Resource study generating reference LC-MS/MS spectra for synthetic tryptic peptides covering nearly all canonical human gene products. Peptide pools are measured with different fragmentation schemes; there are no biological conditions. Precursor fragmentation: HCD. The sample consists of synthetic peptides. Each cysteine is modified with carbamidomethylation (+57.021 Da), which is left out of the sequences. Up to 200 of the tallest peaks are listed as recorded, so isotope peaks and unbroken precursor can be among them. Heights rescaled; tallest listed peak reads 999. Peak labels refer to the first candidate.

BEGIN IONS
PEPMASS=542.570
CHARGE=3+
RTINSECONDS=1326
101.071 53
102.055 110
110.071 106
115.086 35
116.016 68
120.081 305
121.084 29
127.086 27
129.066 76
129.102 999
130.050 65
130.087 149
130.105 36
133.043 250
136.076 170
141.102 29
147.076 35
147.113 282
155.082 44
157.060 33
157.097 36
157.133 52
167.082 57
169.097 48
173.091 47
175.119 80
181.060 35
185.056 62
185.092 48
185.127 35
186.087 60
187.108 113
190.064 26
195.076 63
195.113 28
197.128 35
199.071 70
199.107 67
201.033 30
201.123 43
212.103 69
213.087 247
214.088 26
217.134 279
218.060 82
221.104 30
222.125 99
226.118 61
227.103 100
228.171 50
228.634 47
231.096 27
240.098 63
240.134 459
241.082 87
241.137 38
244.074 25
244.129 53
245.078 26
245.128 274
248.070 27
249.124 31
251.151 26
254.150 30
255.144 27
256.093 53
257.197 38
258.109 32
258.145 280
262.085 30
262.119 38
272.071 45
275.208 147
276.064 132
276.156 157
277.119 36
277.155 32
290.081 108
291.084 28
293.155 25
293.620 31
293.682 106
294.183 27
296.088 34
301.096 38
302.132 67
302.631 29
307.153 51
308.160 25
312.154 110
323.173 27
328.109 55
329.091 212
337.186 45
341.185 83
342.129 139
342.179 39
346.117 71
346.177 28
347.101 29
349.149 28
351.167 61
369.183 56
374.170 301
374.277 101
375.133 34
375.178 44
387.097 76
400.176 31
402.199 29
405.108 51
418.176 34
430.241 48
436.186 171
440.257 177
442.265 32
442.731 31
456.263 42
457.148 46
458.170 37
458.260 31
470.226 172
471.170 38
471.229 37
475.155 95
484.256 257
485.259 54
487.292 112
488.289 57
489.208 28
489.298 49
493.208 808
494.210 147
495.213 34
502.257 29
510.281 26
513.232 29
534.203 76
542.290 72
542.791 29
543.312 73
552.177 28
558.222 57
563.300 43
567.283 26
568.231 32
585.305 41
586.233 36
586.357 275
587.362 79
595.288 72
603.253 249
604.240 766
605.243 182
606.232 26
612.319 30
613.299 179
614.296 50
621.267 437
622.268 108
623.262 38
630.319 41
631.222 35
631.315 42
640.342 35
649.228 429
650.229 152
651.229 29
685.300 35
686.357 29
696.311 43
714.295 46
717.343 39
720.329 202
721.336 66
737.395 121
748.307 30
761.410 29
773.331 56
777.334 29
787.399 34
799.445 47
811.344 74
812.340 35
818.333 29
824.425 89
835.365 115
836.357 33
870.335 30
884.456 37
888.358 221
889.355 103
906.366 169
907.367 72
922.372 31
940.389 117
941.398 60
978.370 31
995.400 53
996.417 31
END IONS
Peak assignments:
147.113,y1 +K
276.156,y2 +E
436.186,y3 +C
493.208,y4 +G
621.267,y5 +Q
720.329,y6 +V
835.365,y7 +D
995.400,y8 +C
258.145,b2 +EK
631.315,b5 +PFE
906.366,b7 +CD
129.102,y1-H2O
130.087,y1-NH3
418.176,y3-H2O
603.253,y5-H2O
604.240,y5-NH3
302.132,y5-H2O^2+
818.333,y7-NH3
978.370,y8-NH3
240.134,b2-H2O
337.186,b3-H2O
169.097,b3-H2O^2+
484.256,b4-H2O
613.299,b5-H2O
307.153,b5-H2O^2+
773.331,b6-H2O
888.358,b7-H2O
102.055,a1
186.087,internal QG
190.064,internal GC-CO
217.134,internal PF-CO
218.060,internal GC
245.128,internal PF
248.070,internal CD-CO
249.124,internal FE-CO
262.085,internal EC-CO
272.071,internal EC-H2O
276.064,internal CD
277.119,internal FE
290.081,internal EC
329.091,internal GCE-H2O
346.117,internal QGC
347.101,internal GCE
374.170,internal PFE
375.133,internal CDV
387.097,internal ECD-H2O
405.108,internal ECD
534.203,internal PFEC
552.177,internal FECD
649.228,internal PFECD
101.071,imm(Q)
120.081,imm(F)
133.043,imm(C(cam))
121.084,imm(F) isotope
130.105,y1-H2O isotope
241.137,b2-H2O isotope
291.084,internal EC isotope
302.631,y5-H2O^2+ isotope
485.259,b4-H2O isotope
494.210,y4 isotope
495.213,y4 2nd isotope
605.243,y5-NH3 isotope
622.268,y5 isotope
650.229,internal PFECD isotope
651.229,internal PFECD 2nd isotope
721.336,y6 isotope
889.355,b7-H2O isotope
907.367,b7 isotope
What it could be:
* EKPFECDVQGCEK: 0.99
PTMs: only the fixed ones